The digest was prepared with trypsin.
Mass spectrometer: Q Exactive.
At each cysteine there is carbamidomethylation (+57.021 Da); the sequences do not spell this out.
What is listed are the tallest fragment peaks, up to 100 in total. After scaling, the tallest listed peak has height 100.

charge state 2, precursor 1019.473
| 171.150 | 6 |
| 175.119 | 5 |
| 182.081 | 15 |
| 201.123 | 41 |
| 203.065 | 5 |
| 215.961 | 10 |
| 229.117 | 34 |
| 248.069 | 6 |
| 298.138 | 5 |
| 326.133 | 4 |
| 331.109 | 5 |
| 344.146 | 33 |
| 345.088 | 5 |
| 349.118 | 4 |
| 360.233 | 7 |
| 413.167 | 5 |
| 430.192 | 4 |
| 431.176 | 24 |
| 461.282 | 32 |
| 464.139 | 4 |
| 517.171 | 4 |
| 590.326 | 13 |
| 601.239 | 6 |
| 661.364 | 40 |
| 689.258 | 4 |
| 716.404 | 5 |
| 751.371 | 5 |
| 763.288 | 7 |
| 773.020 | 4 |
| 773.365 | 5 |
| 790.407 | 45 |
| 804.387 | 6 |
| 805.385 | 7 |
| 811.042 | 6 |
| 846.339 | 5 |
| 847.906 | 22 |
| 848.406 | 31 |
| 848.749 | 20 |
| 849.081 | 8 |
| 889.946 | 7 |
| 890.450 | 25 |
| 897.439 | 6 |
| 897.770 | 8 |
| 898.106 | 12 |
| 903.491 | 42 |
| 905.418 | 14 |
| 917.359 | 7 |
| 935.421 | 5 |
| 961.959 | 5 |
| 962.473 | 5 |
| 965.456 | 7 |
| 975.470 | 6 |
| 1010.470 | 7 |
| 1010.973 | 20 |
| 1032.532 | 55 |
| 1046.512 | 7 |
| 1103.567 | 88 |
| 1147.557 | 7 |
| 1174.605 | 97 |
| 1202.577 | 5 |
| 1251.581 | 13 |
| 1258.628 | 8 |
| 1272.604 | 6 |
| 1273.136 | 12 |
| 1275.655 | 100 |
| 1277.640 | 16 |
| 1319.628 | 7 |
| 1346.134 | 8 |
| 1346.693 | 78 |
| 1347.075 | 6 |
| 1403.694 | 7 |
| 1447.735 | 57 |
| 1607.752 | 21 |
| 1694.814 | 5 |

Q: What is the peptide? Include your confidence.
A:
  DLDSCTATAAEIEAETGRK (prob. 99%)

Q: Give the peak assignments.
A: y12 = 1275.655; y11 = 1174.605; y10 = 1103.567; y13 = 1346.693; y14 = 1447.735; y9 = 1032.532; y7 = 790.407; y8 = 903.491; a2 = 201.123; y6 = 661.364; b2 = 229.117; b3 = 344.146; y4 = 461.282; y16++ isotope = 848.406; b4 = 431.176; y16++ = 847.906; y15 = 1607.752; prec-NH3++ = 1010.973; y17++ = 905.418; y5 = 590.326; y12-NH3 = 1258.628; prec-H2O++ = 1010.470; b9-H2O = 917.359; b7 = 763.288; y3 = 360.233; y15++ = 804.387; int SC = 248.069; int SCT-H2O = 331.109; y18++ = 961.959; int DS = 203.065; y16 = 1694.814; b4-H2O = 413.167; b8-H2O = 846.339; int SCT = 349.118; b3-H2O = 326.133

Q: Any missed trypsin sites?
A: 1, located after R18.

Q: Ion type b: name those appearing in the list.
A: b2, b3, b4 and b7.

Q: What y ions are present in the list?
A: y3, y4, y5, y6, y7, y8, y9, y10, y11, y12, y13, y14, y15, y16, y17 and y18.

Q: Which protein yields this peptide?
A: 3-oxoacyl-[acyl-carrier protein] reductase (FRAAL3560, Q0RJV7), residues 45 to 63.